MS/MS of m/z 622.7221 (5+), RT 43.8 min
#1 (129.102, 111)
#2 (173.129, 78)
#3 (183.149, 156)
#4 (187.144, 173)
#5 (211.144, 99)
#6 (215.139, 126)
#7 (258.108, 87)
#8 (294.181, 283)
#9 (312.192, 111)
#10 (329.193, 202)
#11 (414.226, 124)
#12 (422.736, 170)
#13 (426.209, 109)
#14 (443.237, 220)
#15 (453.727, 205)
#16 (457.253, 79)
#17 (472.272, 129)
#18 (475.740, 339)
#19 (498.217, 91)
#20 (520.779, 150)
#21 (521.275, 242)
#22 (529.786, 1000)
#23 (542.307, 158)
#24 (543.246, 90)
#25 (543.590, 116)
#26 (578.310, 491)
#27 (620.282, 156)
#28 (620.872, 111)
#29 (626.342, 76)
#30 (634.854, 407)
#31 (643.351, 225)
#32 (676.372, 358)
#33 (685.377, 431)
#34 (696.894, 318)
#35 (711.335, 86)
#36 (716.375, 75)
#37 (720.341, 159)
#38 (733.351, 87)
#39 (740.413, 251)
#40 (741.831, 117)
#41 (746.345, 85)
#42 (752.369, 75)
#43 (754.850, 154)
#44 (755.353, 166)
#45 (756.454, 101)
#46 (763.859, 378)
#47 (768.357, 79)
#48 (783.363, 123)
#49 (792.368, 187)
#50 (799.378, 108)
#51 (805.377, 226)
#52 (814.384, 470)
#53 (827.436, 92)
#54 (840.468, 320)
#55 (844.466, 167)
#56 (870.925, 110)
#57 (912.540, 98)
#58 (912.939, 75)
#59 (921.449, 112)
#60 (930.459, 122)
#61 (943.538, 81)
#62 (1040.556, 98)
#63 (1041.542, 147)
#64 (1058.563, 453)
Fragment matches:
b9 2+: 529.786
b10 2+: 578.310
y16 2+: 814.384
b9: 1058.563
b12 2+: 685.377
b11 2+: 634.854
y15 2+: 763.859
b12-H2O 2+: 676.372
internal-PLT-H2O: 294.181
b9-NH3 2+: 521.275
y16-H2O 2+: 805.377
y6: 643.351
y4: 443.237
y3: 329.193
internal-LT-CO: 187.144
b7 2+: 422.736
b7: 844.466
y15-NH3 2+: 755.353
y14 2+: 720.341
y5: 542.307
internal-IP-CO: 183.149
y12 2+: 620.282
y15-H2O 2+: 754.850
b9-H2O 2+: 520.779
b9-NH3: 1041.542
b8 2+: 472.272
internal-LT: 215.139
b7-NH3 2+: 414.226
y18 2+: 921.449
internal-PLT: 312.192
y17 2+: 870.925
y4-NH3: 426.209
internal-IP: 211.144
b9-H2O: 1040.556
b7-NH3: 827.436
internal-PADVD: 498.217
y14-H2O 2+: 711.335
b8: 943.538
b12 3+: 457.253
b11-NH3 2+: 626.342
b21 3+: 752.369
y18-NH3 2+: 912.939
What it could be:
1) KYRIPADVDPLTITSSLSSDGVLTVNGPR with a calcium ion in place of two protons (+37.947 Da); the site is not settled (prob. 90%)
From protein: Alpha-crystallin B chain (CRYAB, P02511)
Residues: 121-149
Protein's organism: Homo sapiens

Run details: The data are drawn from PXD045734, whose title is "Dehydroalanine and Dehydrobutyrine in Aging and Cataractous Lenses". The sample was prepared from Homo sapiens. The digesting enzyme was trypsin. Acquired on Q Exactive with HCD.